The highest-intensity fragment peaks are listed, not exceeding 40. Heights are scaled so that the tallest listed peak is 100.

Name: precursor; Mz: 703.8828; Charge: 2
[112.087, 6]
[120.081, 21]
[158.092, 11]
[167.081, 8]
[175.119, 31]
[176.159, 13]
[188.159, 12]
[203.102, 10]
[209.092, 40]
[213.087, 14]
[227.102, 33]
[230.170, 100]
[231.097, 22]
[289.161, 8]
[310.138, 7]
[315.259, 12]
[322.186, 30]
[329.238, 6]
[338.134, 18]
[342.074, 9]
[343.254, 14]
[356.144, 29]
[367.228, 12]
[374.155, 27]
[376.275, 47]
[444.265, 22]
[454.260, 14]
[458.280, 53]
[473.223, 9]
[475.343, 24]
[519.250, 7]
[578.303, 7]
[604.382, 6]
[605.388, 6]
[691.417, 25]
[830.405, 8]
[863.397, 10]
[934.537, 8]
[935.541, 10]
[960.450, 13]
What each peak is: y1 = 376.275, y2 = 475.343, y3 = 604.382, y4 = 691.417, y7 = 934.537, b3 = 374.155, b4 = 473.223, b2-H2O = 227.102, b3-H2O = 356.144, intact tag = 230.170
Possible identities:
* (ac)-TTEVGSVSEVK(tmt) | 99%
Chemical formula: C57[13C]4H104N13[15N]O23 | Organism: Homo sapiens

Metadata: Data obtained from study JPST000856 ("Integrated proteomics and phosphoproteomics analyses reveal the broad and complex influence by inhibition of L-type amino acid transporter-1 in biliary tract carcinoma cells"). The analysed material came from Homo sapiens. The sample: strain: KKU-213; material: biliary tract cancer cells; extract: whole proteome. Proteins were digested with trypsin. MS used: Q Exactive.